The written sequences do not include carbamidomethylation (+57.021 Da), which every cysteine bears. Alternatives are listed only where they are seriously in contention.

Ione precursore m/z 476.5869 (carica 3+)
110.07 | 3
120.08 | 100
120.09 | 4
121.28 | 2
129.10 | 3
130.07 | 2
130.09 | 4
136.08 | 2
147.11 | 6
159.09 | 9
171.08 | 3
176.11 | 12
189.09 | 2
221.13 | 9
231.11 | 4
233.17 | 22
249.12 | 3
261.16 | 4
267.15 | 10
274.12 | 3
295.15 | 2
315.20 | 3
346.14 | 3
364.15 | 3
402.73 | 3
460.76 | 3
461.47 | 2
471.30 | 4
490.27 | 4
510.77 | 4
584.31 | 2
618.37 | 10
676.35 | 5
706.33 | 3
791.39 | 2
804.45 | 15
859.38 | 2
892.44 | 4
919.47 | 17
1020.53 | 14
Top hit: LFFTDWFRPAK
Certainty: near certain
Chemical formula: C72H98N16O15
Calculated monoisotopic mass: 1426.7398 Da
Intensity explained: 82%
Bond coverage: 8 of 10
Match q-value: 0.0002
Protein: Low-density lipoprotein receptor-related protein 2 (LRP2, P98164)
Organism: Homo sapiens
Peptide ends: one end was not made by the enzyme
Peaks accounted for: y1 (147.11) | y3 (315.20) | y4 (471.30) | y5 (618.37) | y6 (804.45) | y6 2+ (402.73) | y7 (919.47) | y8 (1020.53) | y8 2+ (510.77) | y9 2+ (584.31) | b2 (261.16) | y1-H2O (129.10) | y1-NH3 (130.09) | a2 (233.17) | internal-FT-CO (221.13) | internal-FT-H2O (231.11) | internal-FT (249.12) | internal-FF-CO (267.15) | internal-FF (295.15) | internal-FTD-H2O (346.14) | internal-FTD (364.15) | imm(F) (120.08) | imm(W) (159.09)

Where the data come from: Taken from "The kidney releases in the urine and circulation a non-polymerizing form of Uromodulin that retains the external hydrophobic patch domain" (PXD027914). Sample: Homo sapiens. Peptides were produced with trypsin as the protease. Frag. method: HCD.